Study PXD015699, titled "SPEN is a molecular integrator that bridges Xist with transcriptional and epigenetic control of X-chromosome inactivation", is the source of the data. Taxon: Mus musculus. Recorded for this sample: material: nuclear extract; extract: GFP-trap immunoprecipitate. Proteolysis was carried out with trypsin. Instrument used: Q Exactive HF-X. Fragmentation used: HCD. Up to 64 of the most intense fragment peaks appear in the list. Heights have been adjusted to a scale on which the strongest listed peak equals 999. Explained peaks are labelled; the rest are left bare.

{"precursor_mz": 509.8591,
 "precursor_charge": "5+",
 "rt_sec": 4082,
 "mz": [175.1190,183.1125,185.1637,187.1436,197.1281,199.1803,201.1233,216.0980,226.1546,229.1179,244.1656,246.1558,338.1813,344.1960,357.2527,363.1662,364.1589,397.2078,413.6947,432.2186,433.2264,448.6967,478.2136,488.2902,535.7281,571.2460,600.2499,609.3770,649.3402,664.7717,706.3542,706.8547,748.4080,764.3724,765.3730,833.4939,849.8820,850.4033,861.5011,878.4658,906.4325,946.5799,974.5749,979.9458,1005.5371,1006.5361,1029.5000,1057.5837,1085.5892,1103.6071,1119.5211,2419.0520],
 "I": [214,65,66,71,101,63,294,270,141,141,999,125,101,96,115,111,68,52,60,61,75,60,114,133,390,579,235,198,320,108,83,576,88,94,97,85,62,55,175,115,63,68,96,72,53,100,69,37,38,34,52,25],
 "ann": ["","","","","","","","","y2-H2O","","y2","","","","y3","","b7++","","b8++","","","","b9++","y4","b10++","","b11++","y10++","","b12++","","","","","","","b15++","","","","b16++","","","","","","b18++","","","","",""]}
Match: SSGSHRDVEDEELTRIFVMIPK
Estimated confidence: 0.99
Calculated monoisotopic mass: 2544.2642 Da; Species: Mus musculus